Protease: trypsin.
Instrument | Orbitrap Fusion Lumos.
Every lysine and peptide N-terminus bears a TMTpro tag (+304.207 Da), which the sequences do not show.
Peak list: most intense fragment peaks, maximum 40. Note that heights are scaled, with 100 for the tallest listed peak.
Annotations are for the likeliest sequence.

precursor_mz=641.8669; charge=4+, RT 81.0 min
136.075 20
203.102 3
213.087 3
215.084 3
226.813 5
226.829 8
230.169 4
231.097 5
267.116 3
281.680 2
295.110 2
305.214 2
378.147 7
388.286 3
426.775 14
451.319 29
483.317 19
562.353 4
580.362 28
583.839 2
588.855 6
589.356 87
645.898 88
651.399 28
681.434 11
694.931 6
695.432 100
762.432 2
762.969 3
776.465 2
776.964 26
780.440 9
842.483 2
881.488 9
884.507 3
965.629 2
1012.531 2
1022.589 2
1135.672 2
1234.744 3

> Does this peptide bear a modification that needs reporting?
Negative.

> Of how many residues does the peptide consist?
Residue count: 14.

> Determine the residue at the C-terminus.
Lysine (K)

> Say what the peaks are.
136.08 (immonium Y) | 203.10 (int. TE-CO) | 213.09 (int. PD) | 231.10 (int. TE) | 267.12 (int. YM-CO) | 281.68 (y2-H2O 2+) | 295.11 (int. YM) | 305.21 (intact tag) | 426.78 (b2 2+) | 451.32 (y1) | 483.32 (b3 2+) | 562.35 (y2-H2O) | 580.36 (y2) | 589.36 (b5 2+) | 645.90 (b6 2+) | 651.40 (y3) | 695.43 (b7 2+) | 762.43 (y4-H2O) | 776.96 (b8 2+) | 780.44 (y4) | 842.48 (b9 2+) | 881.49 (y5) | 965.63 (b3) | 1012.53 (y6)

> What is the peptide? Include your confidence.
KDLPDLVYMTEAEK
Confidence: very strong, 99%

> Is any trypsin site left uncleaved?
1, C-terminal to K1.

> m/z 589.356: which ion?
Assignment for m/z 589.356: b5 2+, i.e. the first 5 residues (KDLPD), charge 2+.

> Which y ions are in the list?
y1, y2, y3, y4, y5 and y6.